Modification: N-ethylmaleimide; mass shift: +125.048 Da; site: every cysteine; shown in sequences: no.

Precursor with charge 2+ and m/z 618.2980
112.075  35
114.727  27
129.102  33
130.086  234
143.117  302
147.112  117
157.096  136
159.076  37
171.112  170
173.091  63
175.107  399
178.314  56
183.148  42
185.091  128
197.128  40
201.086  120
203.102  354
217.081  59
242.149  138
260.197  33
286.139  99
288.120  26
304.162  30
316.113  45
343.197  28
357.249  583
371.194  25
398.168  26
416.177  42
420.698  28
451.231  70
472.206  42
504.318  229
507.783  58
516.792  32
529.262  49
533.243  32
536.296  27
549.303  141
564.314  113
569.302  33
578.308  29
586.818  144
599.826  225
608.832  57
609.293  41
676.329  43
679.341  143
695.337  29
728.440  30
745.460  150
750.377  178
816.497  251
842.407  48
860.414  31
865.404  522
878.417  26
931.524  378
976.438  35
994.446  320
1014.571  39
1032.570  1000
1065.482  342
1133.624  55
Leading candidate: GLAEDADLFER
Match confidence: 99%
Elemental formula: C53H82N14O20
Calculated mass: 1234.5830 Da
Matched intensity: 30%
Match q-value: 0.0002
Neutral mass: 1234.581 Da
Order taken from the database: G1-L2, E10-R11
Matched peaks:
mz,ion
143.12,a2+
171.11,b2+
242.15,b3+
304.16,y2+
316.11,AED internal
343.20,a4+
371.19,b4+
451.23,y3+
533.24,y9++
564.31,y4+
609.29,precursor-H2O++
679.34,y5+
750.38,y6+
865.40,y7+
976.44,y8-H2O+
994.45,y8+
1065.48,y9+

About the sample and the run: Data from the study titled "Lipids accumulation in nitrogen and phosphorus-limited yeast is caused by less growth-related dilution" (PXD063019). Species in the dataset: Yarrowia lipolytica and Rhodotorula toruloides. Sample conditions: strain: IFO0880; material: cells; method: label-free data-dependent acquisition, Orbitrap Fusion Lumos. Protein cleavage by trypsin. MS/MS fragmentation: HCD.